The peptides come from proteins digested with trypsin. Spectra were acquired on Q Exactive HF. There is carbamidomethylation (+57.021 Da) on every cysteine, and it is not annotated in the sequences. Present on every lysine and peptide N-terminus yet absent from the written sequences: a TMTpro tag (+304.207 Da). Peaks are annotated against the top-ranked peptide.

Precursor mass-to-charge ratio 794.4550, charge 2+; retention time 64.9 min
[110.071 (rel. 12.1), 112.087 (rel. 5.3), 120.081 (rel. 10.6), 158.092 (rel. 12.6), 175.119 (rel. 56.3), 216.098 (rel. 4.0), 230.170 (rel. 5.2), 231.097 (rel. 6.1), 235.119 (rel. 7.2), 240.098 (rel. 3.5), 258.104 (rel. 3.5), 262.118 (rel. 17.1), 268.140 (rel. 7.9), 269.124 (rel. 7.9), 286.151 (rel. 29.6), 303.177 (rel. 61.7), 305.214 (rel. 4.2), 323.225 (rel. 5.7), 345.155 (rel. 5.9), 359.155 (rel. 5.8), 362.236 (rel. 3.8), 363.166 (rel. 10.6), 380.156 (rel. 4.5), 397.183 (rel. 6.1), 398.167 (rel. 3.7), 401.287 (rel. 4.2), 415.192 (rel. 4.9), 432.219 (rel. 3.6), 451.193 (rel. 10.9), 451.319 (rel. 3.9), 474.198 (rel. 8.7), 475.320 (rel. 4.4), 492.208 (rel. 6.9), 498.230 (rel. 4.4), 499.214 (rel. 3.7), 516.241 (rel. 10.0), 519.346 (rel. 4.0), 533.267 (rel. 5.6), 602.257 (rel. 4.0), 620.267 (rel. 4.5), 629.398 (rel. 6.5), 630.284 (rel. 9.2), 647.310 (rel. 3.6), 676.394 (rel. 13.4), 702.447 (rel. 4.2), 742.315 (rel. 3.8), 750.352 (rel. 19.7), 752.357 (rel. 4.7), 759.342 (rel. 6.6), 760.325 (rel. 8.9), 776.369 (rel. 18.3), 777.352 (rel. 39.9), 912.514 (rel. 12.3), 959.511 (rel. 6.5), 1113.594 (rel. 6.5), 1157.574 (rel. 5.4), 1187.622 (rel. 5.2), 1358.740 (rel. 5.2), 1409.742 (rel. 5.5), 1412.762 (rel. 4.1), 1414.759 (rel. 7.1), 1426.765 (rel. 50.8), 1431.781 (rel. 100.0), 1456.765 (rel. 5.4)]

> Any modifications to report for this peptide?
Modifications to report: none.

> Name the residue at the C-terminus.
Arginine (R).

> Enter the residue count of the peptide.
Its length is 12 residues.

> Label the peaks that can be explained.
112.087 is immonium R-NH3 | 158.092 is y1-NH3 | 175.119 is y1 | 305.214 is whole tag | 362.236 is b1 | 401.287 is y3 | 475.320 is b2 | 629.398 is y5 | 676.394 is b4 | 912.514 is y8 | 959.511 is b7 | 1113.594 is y10 | 1187.622 is b9

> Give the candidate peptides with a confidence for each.
GLSNPGEVEILR, secure